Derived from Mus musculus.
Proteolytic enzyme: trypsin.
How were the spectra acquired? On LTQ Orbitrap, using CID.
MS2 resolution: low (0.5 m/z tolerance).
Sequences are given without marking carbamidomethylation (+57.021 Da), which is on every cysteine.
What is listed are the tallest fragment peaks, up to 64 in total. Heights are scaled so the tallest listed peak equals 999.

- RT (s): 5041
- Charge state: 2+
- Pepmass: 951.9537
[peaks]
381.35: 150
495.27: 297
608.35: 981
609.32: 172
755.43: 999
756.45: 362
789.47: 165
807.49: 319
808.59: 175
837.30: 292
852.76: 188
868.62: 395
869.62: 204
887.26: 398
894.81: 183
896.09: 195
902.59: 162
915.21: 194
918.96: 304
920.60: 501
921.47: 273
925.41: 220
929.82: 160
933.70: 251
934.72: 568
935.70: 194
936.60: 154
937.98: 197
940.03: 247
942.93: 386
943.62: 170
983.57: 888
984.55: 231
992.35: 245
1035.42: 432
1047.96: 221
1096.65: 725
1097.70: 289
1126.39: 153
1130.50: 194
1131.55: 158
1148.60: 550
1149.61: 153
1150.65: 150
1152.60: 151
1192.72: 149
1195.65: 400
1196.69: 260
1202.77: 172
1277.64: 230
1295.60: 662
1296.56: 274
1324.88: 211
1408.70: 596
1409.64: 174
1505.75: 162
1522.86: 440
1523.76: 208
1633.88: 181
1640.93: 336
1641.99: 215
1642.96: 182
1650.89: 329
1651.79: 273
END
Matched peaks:
381.35: y3 +QPH
495.27: y4 +N
608.35: y5 +L
755.43: y6 +F
868.62: y7 +L
983.57: y8 +D
1096.65: y9 +L
1195.65: y10 +V
1324.88: y11 +E
807.49: b7
920.60: b8 +L
1035.42: b9 +D
1148.60: b10 +L
1295.60: b11 +F
1408.70: b12 +L
1522.86: b13 +N
1650.89: b14 +Q
789.47: b7-H2O
902.59: b8-H2O
1130.50: b10-H2O
1277.64: b11-H2O
1505.75: b13-NH3
1633.88: b14-NH3
942.93: precursor-H2O^2
609.32: y5 13C
756.45: y6 13C
808.59: b7 13C
869.62: y7 13C
921.47: b8 13C
984.55: y8 13C
1097.70: y9 13C
1131.55: b10-H2O 13C
1149.61: b10 13C
1196.69: y10 13C
1296.56: b11 13C
1409.64: b12 13C
1523.76: b13 13C
1651.79: b14 13C
Best hit: ISSCMEVLDLFLNQPH
Estimated confidence: 99%
Modified residues: only the fixed ones
Formula: C83H131N21O26S2
Calculated monoisotopic mass: 1901.9016 Da
Error: -4.6 ppm
Explained intensity: 70%
Bond coverage: 10 of 15
Taxon: Mus musculus
Neutral mass: 1901.893 Da
Cleavage: one end was not made by the enzyme
Order taken from the database: I1-M5, P15-H16